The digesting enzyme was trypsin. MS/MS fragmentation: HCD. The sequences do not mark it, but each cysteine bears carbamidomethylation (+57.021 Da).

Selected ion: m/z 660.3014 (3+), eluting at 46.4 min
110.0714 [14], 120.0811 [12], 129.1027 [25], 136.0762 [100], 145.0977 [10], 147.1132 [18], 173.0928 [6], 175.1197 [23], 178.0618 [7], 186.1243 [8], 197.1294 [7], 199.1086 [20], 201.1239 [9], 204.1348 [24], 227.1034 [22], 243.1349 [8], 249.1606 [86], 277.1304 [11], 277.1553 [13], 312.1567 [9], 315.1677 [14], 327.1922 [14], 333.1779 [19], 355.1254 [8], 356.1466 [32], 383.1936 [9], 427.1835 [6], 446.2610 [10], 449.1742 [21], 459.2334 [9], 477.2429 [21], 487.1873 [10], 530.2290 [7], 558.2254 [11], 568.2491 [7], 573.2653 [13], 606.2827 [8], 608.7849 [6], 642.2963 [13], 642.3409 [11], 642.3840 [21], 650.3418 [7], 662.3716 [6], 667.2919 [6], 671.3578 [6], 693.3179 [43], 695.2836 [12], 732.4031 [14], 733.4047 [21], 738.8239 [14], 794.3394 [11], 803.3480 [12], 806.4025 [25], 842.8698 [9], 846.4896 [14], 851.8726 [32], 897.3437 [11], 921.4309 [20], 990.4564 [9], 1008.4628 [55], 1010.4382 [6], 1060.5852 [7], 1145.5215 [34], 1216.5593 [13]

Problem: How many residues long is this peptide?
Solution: Length: 17 residues.

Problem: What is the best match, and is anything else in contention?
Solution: YLPEEMAHSDISETSNR
ID confidence: very strong, 99%

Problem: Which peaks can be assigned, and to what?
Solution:
175.1197 → y1
477.2429 → y4
606.2827 → y5
693.3179 → y6
806.4025 → y7
921.4309 → y8
1008.4628 → y9
1145.5215 → y10
573.2653 → y10++
1216.5593 → y11
608.7849 → y11++
738.8239 → y13++
803.3480 → y14++
851.8726 → y15++
568.2491 → y15+++
277.1553 → b2
459.2334 → y4-H2O
990.4564 → y9-H2O
794.3394 → y14-H2O++
842.8698 → y15-H2O++
249.1606 → a2
199.1086 → int PE-CO
201.1239 → int IS
227.1034 → int PE
356.1466 → int PEE
487.1873 → int PEEM
558.2254 → int PEEMA
695.2836 → int PEEMAH
110.0714 → Imm-H
136.0762 → Imm-Y